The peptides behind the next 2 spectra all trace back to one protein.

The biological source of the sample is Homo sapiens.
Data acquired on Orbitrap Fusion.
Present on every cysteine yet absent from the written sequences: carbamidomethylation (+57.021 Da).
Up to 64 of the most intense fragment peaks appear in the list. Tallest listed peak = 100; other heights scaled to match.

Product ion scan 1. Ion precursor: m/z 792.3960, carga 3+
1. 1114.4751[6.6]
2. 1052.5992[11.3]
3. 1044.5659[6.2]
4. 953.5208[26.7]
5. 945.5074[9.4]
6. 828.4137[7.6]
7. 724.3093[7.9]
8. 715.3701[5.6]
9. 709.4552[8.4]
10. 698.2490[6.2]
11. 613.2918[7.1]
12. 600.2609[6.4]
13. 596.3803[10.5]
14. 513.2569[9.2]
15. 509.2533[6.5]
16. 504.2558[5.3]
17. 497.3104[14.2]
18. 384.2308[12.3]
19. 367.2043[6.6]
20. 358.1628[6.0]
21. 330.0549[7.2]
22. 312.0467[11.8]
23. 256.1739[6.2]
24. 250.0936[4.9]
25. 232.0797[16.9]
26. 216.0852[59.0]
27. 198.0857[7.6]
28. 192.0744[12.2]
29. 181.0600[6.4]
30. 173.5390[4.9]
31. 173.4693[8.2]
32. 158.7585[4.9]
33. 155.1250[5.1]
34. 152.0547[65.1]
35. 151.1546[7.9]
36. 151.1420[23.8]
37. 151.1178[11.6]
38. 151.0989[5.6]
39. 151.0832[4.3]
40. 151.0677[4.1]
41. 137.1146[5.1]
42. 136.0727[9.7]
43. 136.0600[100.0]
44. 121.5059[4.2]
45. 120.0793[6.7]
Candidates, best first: {"S[+79.9663]QPK[+8.0142]APPVDDAEVDELVLQTK[+8.0142]": "high, 99%"}
Peaks accounted for: y2-NH3++ (120.0793), y1-H2O (137.1146), y1 (155.1250), b2-H3PO4 (198.0857), y2 (256.1739), internal DEL (358.1628), y3-NH3 (367.2043), y3 (384.2308), y4 (497.3104), b10-H3PO4++ (513.2569), y5 (596.3803), b5 (600.2609), b12-H3PO4++ (613.2918), y6 (709.4552), y8 (953.5208), y9 (1052.5992)

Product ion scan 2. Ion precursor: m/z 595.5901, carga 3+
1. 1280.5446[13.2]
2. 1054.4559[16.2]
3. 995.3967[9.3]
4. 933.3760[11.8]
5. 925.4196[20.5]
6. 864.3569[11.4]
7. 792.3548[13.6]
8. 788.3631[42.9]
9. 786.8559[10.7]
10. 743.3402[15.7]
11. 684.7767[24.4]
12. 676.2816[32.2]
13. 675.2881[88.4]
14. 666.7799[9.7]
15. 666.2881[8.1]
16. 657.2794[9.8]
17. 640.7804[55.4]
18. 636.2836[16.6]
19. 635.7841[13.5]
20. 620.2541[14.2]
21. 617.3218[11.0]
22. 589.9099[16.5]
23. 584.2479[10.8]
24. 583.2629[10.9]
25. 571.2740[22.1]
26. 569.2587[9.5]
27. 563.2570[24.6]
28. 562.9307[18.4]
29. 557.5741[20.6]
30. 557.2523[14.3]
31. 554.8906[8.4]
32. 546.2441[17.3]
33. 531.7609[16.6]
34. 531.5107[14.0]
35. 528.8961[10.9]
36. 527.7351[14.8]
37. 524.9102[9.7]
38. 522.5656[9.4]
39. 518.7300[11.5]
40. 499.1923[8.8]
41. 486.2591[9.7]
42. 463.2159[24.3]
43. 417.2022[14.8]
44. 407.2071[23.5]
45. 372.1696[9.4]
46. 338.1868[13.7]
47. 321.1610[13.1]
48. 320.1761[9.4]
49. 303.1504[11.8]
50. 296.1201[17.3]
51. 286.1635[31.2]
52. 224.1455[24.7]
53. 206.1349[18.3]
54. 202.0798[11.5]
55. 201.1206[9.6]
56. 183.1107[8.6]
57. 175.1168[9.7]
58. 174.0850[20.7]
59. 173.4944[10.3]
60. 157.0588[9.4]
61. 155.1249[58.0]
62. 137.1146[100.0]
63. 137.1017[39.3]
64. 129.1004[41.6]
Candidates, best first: {"NSK[+8.0142]S[+79.9663]PEEHLEEMMK[+8.0142]": "high, 99%"}
Peaks accounted for: y1-H2O (137.1146), y1 (155.1249), a2 (174.0850), b2 (202.0798), internal SK[+8.0142]-H2O (206.1349), internal SK[+8.0142] (224.1455), y2 (286.1635), b3-H2O (320.1761), b3-NH3 (321.1610), b3 (338.1868), internal LEE (372.1696), b4-H3PO4 (407.2071), y3 (417.2022), y7++ (463.2159), b8++ (499.1923), y8-H2O++ (518.7300), y8++ (527.7351), y4 (546.2441), y13+++ (557.5741), precursor-H3PO4+++ (562.9307), precursor-H3PO4+++ M+1 (563.2570), b10-H3PO4++ (571.2740), y9-H2O++ (583.2629), precursor-NH3+++ (589.9099), b10++ (620.2541), b11-H3PO4++ (635.7841), b11-H3PO4++ M+1 (636.2836), y10++ (640.7804), y5-H2O (657.2794), y5 (675.2881), y5 M+1 (676.2816), b11++ (684.7767), y12-H3PO4++ (743.3402), y13-H3PO4++ (786.8559), y6 (788.3631), y7 (925.4196), y8 (1054.4559), y10 (1280.5446)

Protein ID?
Tyrosine-protein kinase BAZ1B (BAZ1B, Q9UIG0).

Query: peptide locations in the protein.
NSKSPEEHLEEMMK (358-371), SQPKAPPVDDAEVDELVLQTK (1315-1335).

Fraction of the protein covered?
35 of 1483 residues; coverage 2%.